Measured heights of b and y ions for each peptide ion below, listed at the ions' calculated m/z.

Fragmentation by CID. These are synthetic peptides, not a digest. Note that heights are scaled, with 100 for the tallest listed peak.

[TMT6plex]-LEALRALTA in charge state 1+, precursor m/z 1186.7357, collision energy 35
343.25 ... 5 b1+; 472.30 ... 41 b2+
531.32 ... 6 y5+; 543.33 ... 50 b3+
644.41 ... 13 y6+; 656.42 ... 51 b4+
715.45 ... 100 y7+; 812.52 ... 68 b5+
844.49 ... 7 y8+; 883.56 ... 17 b6+
996.64 ... 24 b7+; 1097.69 ... 67 b8+

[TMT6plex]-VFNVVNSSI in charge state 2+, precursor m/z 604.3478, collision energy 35
219.13 ... 15 y2+; 306.17 ... 15 y3+
420.21 ... 40 y4+; 476.31 ... 5 b2+
519.28 ... 20 y5+; 590.35 ... 20 b3+
689.42 ... 40 b4+; 788.49 ... 100 b5+
879.46 ... 5 y8+; 902.53 ... 50 b6+
989.56 ... 50 b7+; 1076.59 ... 5 b8+

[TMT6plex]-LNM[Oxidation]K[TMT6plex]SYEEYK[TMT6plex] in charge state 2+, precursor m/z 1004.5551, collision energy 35
376.28 ... 30 y1+; 457.30 ... 10 b2+
539.34 ... 80 y2+; 668.38 ... 50 y3+
702.89 ... 30 y7++; 776.41 ... 10 y8++
797.42 ... 10 y4+; 816.92 ... 20 b9++
833.43 ... 30 y9++; 960.49 ... 100 y5+
961.59 ... 40 b4+; 1047.52 ... 20 y6+
1048.62 ... 10 b5+; 1211.69 ... 10 b6+
1340.73 ... 30 b7+; 1404.78 ... 20 y7+
1469.77 ... 50 b8+; 1632.83 ... 40 b9+
1665.86 ... 20 y9+

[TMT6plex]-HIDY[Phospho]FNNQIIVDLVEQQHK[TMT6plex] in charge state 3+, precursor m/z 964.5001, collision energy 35
298.17 ... 1 b3++; 367.23 ... 8 b1+
376.28 ... 52 y1+; 385.23 ... 4 y4++
419.69 ... 9 b4++; 449.75 ... 5 y5++
480.31 ... 11 b2+; 493.22 ... 2 b5++
499.29 ... 7 y6++; 513.33 ... 39 y2+
550.24 ... 14 b6++; 555.83 ... 16 y7++
595.34 ... 28 b3+; 607.27 ... 14 b7++
613.34 ... 12 y8++; 641.39 ... 19 y3+
662.87 ... 57 y9++; 671.29 ... 100 b8++
719.42 ... 34 y10++; 727.84 ... 90 b9++
769.45 ... 36 y4+; 775.96 ... 23 y11++
784.38 ... 46 b10++; 833.91 ... 25 b11++
838.37 ... 22 b4+; 839.99 ... 14 y12++
891.43 ... 77 b12++; 897.01 ... 17 y13++
898.49 ... 75 y5+; 947.97 ... 48 b13++
954.03 ... 7 y14++; 985.44 ... 17 b5+
997.56 ... 48 y6+; 1027.57 ... 12 y15++
1062.02 ... 9 b15++; 1099.48 ... 25 b6+
1110.65 ... 28 y7+; 1126.05 ... 5 b16++
1149.08 ... 41 y16++; 1190.08 ... 11 b17++
1206.59 ... 21 y17++; 1213.52 ... 16 b7+
1225.67 ... 36 y8+; 1258.61 ... 30 b18++
1324.74 ... 28 y9+; 1341.58 ... 18 b8+
1437.83 ... 26 y10+; 1454.67 ... 28 b9+
1550.91 ... 17 y11+; 1567.75 ... 12 b10+
1666.82 ... 9 b11+; 1781.85 ... 9 b12+
1894.93 ... 2 b13+; 1994.00 ... 3 b14+

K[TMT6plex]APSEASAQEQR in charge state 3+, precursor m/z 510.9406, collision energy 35
175.12 ... 10 y1+; 263.68 ... 4 b3++
280.64 ... 1 y4++; 303.18 ... 17 y2+
307.20 ... 3 b4++; 316.16 ... 3 y5++
359.68 ... 13 y6++; 371.72 ... 22 b5++
395.20 ... 13 y7++; 407.24 ... 100 b6++
429.30 ... 46 b2+; 432.22 ... 27 y3+
450.75 ... 59 b7++; 459.72 ... 8 y8++
486.27 ... 74 b8++; 503.23 ... 4 y9++
526.36 ... 1 b3+; 550.30 ... 31 b9++
551.76 ... 31 y10++; 560.28 ... 46 y4+
613.39 ... 5 b4+; 614.82 ... 23 b10++
631.32 ... 27 y5+; 678.85 ... 40 b11++
718.35 ... 42 y6+; 742.43 ... 8 b5+
789.38 ... 15 y7+; 813.47 ... 5 b6+
918.43 ... 1 y8+; 1005.46 ... 1 y9+

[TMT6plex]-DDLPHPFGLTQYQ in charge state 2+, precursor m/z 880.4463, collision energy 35
310.14 ... 2 y2+; 345.20 ... 5 b1+
460.22 ... 21 b2+; 526.27 ... 3 b7++
539.25 ... 1 y4+; 545.77 ... 2 y9++
554.78 ... 8 b8++; 573.31 ... 15 b3+
611.33 ... 8 b9++; 652.33 ... 2 y5+
661.85 ... 6 b10++; 670.36 ... 7 b4+
709.35 ... 1 y6+; 725.88 ... 26 b11++
807.42 ... 100 b5+; 856.42 ... 2 y7+
904.47 ... 2 b6+; 953.47 ... 33 y8+
1051.54 ... 12 b7+; 1090.53 ... 2 y9+
1108.56 ... 3 b8+; 1187.58 ... 9 y10+
1221.65 ... 8 b9+; 1300.67 ... 8 y11+
1322.69 ... 2 b10+; 1415.70 ... 4 y12+
1450.75 ... 1 b11+

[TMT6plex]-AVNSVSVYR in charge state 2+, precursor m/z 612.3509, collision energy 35
175.12 ... 15 y1+; 301.21 ... 71 b1+
338.18 ... 12 y2+; 400.28 ... 45 b2+
412.72 ... 1 y7++; 437.25 ... 10 y3+
514.32 ... 40 b3+; 524.28 ... 33 y4+
601.35 ... 40 b4+; 623.35 ... 17 y5+
700.42 ... 65 b5+; 710.38 ... 36 y6+
787.45 ... 95 b6+; 824.43 ... 89 y7+
886.52 ... 99 b7+; 923.49 ... 100 y8+
1049.58 ... 87 b8+

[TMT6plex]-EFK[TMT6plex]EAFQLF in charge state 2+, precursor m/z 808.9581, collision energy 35
359.21 ... 2 b1+; 496.79 ... 9 b4++
506.28 ... 1 b2+; 532.31 ... 8 b5++
605.85 ... 19 b6++; 669.88 ... 100 b7++
726.42 ... 68 b8++; 754.38 ... 2 y6+
863.54 ... 2 b3+; 992.58 ... 2 b4+
1063.62 ... 3 b5+; 1210.69 ... 4 b6+
1258.70 ... 4 y8+; 1338.75 ... 1 b7+